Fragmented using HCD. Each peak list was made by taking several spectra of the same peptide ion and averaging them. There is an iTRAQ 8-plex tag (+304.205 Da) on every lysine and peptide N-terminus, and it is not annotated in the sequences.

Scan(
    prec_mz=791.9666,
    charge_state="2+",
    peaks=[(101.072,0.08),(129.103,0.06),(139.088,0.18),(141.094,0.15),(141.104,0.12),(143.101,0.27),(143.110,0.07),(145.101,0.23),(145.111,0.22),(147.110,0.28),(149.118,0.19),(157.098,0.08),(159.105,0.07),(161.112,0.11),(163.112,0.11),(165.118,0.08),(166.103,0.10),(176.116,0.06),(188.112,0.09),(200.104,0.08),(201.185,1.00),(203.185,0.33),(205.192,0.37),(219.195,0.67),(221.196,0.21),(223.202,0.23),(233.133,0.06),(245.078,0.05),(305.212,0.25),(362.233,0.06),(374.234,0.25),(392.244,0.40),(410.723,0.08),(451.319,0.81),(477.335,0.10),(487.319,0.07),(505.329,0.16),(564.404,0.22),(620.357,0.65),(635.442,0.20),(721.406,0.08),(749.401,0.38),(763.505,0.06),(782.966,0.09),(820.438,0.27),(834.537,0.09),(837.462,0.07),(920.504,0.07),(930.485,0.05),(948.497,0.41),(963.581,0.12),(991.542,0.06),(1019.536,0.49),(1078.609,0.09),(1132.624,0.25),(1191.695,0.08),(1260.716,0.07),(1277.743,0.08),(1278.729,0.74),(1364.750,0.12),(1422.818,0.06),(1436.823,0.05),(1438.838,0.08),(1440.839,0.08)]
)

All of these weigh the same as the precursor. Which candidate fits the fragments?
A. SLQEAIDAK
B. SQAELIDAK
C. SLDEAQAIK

C
How many b and y ions does each candidate match? 6 for A, 4 for B and 16 for C.

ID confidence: 0.99
Marked peaks: 451.319 [y1], 620.357 [b3], 1019.536 [b7], 948.497 [b6], 392.244 [b1], 749.401 [b4], 820.438 [b5], 305.212 [cleaved tag], 1132.624 [b8], 564.404 [y2], 635.442 [y3], 505.329 [b2], 963.581 [y6], 477.335 [a2], 1078.609 [y7], 782.966 [prec-H2O(2+)], 834.537 [y5], 721.406 [a4], 101.072 [Imm-Q], 1191.695 [y8], 487.319 [b2-H2O], 920.504 [a6], 991.542 [a7], 763.505 [y4], 930.485 [b6-H2O]